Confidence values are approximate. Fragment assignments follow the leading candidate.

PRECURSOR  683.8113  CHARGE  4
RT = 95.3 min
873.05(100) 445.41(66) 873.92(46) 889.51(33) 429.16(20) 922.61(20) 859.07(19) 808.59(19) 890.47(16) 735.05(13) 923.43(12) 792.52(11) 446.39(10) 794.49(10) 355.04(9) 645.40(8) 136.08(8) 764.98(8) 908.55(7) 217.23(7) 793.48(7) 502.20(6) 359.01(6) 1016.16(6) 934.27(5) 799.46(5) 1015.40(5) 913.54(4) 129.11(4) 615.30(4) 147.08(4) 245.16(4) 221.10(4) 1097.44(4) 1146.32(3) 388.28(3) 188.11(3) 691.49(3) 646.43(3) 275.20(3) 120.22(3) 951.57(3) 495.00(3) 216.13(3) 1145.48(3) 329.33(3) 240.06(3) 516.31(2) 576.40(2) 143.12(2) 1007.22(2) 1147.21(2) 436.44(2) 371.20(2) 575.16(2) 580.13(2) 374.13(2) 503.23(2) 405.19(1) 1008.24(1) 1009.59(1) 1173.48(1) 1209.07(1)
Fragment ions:
147.08	y1 +K
275.20	y2 +Q
388.28	y3 +I
516.31	y4 +Q
645.40	y5 +E
792.52	y6 +F
889.51	y7 +P
445.41	y7^2
495.00	y8^2 +V
934.27	y15^2
1015.40	y16^2 +Y
1145.48	y18^2 +PY
216.13	b2 +NT
329.33	b3 +L
691.49	b11^2
735.05	b12^2 +S
808.59	b13^2 +F
873.05	b14^2 +E
922.61	b15^2 +V
129.11	y1-H2O
799.46	b13-H2O^2
913.54	b15-H2O^2
188.11	a2
120.22	immonium F
136.08	immonium Y
646.43	y5 isotope
890.47	y7 isotope
Call: NTLNPYYNESFSFEVPFEQIQK + a calcium ion in place of two protons (+37.947 Da) (site open), 90%
Protein: Synaptotagmin-1 (Syt1, P46096)
Residues: 333-354
Organism: Mus musculus
Observed mass: 2731.216 Da

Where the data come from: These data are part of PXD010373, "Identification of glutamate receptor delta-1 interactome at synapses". Organism of origin: Mus musculus. Recorded for this sample: strain: Swiss; material: brain synaptic membrane fraction; time: postnatal day 15; extract: immunoprecipitation, on-bead tryptic digest. The peptides result from digestion with trypsin. Which instrument and fragmentation? Orbitrap Fusion Lumos and HCD. Low-resolution MS/MS; allow 0.5 m/z on fragment masses.